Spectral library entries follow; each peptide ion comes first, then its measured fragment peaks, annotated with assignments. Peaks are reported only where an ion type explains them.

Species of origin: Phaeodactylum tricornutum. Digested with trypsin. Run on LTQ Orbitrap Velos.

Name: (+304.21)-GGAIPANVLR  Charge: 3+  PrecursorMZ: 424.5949
175.119 = 27% y1+
283.139 = 8% internal PAN
288.202 = 6% y2+
335.206 = 13% y6++
362.233 = 8% b1+
419.252 = 27% b2+
462.295 = 33% a3+
490.290 = 100% b3+
501.314 = 14% y4+
572.351 = 23% y5+
603.370 = 14% b4+
669.404 = 56% y6+
Posterior probability: 99%